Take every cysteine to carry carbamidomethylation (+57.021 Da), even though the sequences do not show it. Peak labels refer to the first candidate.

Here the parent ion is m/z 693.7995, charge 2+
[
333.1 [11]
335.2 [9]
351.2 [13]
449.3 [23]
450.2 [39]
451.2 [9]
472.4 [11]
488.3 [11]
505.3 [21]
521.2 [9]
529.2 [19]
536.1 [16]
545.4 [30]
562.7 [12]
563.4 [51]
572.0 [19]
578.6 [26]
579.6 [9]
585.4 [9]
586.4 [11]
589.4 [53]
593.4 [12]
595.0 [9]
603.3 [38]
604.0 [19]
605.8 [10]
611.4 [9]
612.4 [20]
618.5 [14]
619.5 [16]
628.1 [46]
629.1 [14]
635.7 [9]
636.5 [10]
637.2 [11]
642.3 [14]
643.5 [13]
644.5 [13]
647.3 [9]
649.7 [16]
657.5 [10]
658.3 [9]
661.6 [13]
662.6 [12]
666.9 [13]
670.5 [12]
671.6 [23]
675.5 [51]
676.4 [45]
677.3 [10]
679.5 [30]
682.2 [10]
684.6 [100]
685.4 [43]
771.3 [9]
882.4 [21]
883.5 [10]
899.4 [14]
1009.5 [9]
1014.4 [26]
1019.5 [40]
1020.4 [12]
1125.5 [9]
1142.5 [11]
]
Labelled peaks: y3 = 505.3; y4 = 642.3; y5 = 771.3; y6 = 899.4; y6^2+ = 450.2; y7 = 1014.4; y8 = 1142.5; y8^2+ = 572.0; b4 = 488.3; b7 = 882.4; b8 = 1019.5; b9^2+ = 603.3; y8-17 = 1125.5; precursor-18^2+ = 684.6; b7 13C = 883.5; b8 13C = 1020.4
Suggested sequence: MLQDQEHHWY - 99%
Precursor error: +1.6 ppm | Bond coverage: 8 of 9 | Source protein: Kallistatin (SERPINA4, P29622) | Termini: one end was not made by the enzyme | Order not fixed by the main ion series: M1-L2

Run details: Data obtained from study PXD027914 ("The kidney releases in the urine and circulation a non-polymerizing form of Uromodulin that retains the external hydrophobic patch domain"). Source organism: Homo sapiens. The sample: method: Orbitrap Fusion Lumos, chymotrypsin digest, CID. Enzyme: chymotrypsin. Fragmentation by CID. Low-resolution MS/MS; allow 0.5 m/z on fragment masses.